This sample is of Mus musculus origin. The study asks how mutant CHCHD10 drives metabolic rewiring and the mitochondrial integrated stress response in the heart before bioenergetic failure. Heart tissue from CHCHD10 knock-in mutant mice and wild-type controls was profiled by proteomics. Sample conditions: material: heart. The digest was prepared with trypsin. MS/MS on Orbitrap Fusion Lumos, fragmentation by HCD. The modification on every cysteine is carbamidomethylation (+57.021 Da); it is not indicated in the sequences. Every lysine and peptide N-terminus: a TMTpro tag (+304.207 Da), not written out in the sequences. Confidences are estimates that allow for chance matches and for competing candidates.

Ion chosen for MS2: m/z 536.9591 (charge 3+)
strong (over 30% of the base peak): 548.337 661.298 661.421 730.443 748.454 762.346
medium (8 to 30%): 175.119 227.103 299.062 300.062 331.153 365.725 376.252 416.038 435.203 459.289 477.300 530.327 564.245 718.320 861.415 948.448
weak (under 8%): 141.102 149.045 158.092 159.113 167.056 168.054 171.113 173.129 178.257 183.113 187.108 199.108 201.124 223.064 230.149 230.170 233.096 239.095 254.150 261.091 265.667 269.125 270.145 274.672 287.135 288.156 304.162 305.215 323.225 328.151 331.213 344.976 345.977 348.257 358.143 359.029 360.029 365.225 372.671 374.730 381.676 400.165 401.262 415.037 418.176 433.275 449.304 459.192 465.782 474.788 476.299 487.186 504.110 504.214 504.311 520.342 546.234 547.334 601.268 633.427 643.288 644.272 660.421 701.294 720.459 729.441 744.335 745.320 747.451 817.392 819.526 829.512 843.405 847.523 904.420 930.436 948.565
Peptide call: ATALSVTPEMER (secure, 99%)
Modified residues: only the fixed ones
Elemental formula: C62[13C]7H118N16[15N]2O23S
Calculated monoisotopic mass: 1607.8513 Da
Error: +2.6 ppm
Share of listed intensity explained: 79%
Backbone bonds with an ion: 11 of 11
Order taken from the database: none
Ion assignments: y5 = 661.298 | b3 = 548.337 | b5-H2O = 730.443 | y6 = 762.346 | b4 = 661.421 | b5 = 748.454 | b2 = 477.300 | y5 2+ = 331.153 | y8 = 948.448 | y3 = 435.203 | y1 = 175.119 | y4 = 564.245 | y7 = 861.415 | b1 = 376.252 | b2-H2O = 459.289 | b3-H2O = 530.327 | internal PE = 227.103 | internal SV-CO = 159.113 | a3 = 520.342 | y5-NH3 = 644.272 | internal LS = 201.124 | b6-H2O = 829.512 | internal TP = 199.108 | internal SV = 187.108 | internal SVT = 288.156 | a4 = 633.427 | internal LS-H2O = 183.113 | y3-NH3 = 418.176 | y8-H2O = 930.436 | y6 2+ = 381.676 | internal PEM = 358.143 | internal PEME = 487.186 | b6 = 847.523 | internal EM = 261.091 | y4-H2O = 546.234 | internal LS-CO = 173.129 | a5 = 720.459 | y2-NH3 = 287.135 | y6-H2O = 744.335 | y2 = 304.162 | y6-NH3 = 745.320 | y7-H2O = 843.405 | b7 = 948.565 | y6-H2O 2+ = 372.671 | a1 = 348.257 | internal TPE = 328.151 | internal TP-CO = 171.113 | y1-NH3 = 158.092 | cleaved tag = 305.215 | internal SVT-H2O = 270.145 | internal TPEM = 459.192 | y5-H2O = 643.288 | a2 = 449.304 | a6 = 819.526 | internal EM-CO = 233.096